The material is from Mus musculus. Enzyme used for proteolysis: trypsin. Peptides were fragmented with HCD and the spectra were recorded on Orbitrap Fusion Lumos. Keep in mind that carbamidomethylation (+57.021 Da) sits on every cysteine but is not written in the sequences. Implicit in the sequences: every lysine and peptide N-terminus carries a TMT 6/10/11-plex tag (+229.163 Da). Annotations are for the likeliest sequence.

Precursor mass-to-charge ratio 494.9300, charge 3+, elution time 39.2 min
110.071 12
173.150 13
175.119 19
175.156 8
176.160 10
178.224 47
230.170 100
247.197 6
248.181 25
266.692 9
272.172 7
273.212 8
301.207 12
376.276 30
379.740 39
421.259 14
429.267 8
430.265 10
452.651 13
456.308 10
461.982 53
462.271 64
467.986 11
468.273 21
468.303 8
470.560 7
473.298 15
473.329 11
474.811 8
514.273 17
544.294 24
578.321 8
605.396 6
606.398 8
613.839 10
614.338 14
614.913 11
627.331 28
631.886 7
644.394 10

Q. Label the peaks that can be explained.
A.
mz,ion
230.170,cleaved tag
266.692,y2^2
273.212,a1
301.207,b1
376.276,y1
379.740,y4^2
421.259,y5-H3PO4^2
429.267,b3
462.271,p-H3PO4^3
544.294,b4
627.331,b5-H3PO4
644.394,y3-NH3

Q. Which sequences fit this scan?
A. {"AAGDT[Phospho]PERK": "99%"}

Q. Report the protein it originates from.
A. Protein capicua homolog (Cic, Q924A2), residues 2217 to 2225.

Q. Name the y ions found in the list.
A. y1, y2 and y4.

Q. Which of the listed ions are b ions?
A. b1, b3 and b4.

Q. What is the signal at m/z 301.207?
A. It is b1 at m/z 301.207: the first residue (A), charge 1+.